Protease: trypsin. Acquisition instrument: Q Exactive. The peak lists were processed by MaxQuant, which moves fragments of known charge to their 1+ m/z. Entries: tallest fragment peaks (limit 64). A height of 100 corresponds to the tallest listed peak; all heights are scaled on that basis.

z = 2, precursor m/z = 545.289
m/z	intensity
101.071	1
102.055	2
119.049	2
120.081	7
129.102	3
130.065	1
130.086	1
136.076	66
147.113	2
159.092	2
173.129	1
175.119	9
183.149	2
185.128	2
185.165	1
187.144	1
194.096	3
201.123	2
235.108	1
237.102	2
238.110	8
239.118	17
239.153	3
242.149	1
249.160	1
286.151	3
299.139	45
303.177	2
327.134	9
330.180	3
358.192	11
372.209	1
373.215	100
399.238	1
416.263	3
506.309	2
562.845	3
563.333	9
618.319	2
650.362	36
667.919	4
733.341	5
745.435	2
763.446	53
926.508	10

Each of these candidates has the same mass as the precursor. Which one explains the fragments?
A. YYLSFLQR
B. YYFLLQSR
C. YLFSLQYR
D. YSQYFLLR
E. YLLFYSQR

It is A, YYLSFLQR. Compare the matched b and y ions: 8 for A, 4 for B, 2 for C, 2 for D and 3 for E.

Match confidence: near certain, 99%
Annotation: 175.119 y1 +R | 303.177 y2 +Q | 416.263 y3 +L | 563.333 y4 +F | 650.362 y5 +S | 763.446 y6 +L | 926.508 y7 +Y | 327.134 b2 +YY | 286.151 y2-NH3 | 399.238 y3-NH3 | 745.435 y6-H2O | 299.139 a2 | 173.129 int(LS-CO) | 201.123 int(LS) | 235.108 int(SF) | 242.149 int(LQ) | 101.071 Q immonium | 120.081 F immonium | 136.076 Y immonium